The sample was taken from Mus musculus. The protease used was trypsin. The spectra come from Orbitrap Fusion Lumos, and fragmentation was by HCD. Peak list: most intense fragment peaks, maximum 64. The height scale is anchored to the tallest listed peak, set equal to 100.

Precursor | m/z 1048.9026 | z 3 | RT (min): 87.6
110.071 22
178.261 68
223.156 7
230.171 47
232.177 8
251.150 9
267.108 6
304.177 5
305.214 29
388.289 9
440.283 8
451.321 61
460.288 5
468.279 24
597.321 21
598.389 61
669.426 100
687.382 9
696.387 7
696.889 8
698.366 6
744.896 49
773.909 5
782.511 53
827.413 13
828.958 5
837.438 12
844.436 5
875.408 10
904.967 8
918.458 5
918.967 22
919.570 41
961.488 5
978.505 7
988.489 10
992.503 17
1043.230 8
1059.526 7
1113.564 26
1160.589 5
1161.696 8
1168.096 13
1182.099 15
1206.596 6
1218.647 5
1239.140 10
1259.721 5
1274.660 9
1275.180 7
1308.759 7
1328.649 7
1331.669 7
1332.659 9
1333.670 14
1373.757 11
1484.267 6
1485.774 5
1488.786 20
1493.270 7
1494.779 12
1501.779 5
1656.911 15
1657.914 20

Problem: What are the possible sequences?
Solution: [+304.2071]-YETEK[+304.2071]NN[+0.9840]GAGYFLEHLAFK[+304.2071] (confident)

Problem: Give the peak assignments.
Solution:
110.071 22 immonium H
178.261 68 ?
223.156 7 internal HL-CO
230.171 47 ?
232.177 8 ?
251.150 9 internal HL
267.108 6 internal EH
304.177 5 ?
305.214 29 whole tag
388.289 9 ?
440.283 8 a1
451.321 61 y1
460.288 5 y5++
468.279 24 b1
597.321 21 b2
598.389 61 y2
669.426 100 y3
687.382 9 b6++
696.387 7 ?
696.889 8 ?
698.366 6 b3
744.896 49 b7++
773.909 5 ?
782.511 53 y4
827.413 13 b4
828.958 5 y12++
837.438 12 b10++
844.436 5 ?
875.408 10 ?
904.967 8 ?
918.458 5 ?
918.967 22 b11++
919.570 41 y5
961.488 5 ?
978.505 7 ?
988.489 10 ?
992.503 17 b12++
1043.230 8 p-NH3+++
1059.526 7 ?
1113.564 26 b14++
1160.589 5 ?
1161.696 8 y7
1168.096 13 ?
1182.099 15 b15++
1206.596 6 ?
1218.647 5 ?
1239.140 10 ?
1259.721 5 b5
1274.660 9 ?
1275.180 7 ?
1308.759 7 y8
1328.649 7 ?
1331.669 7 ?
1332.659 9 ?
1333.670 14 ?
1373.757 11 b6
1484.267 6 ?
1485.774 5 ?
1488.786 20 b7
1493.270 7 ?
1494.779 12 ?
1501.779 5 ?
1656.911 15 y12
1657.914 20 y12 isotope

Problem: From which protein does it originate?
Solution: Cytochrome b-c1 complex subunit 1, mitochondrial (Uqcrc1, Q9CZ13), residues 81 to 99.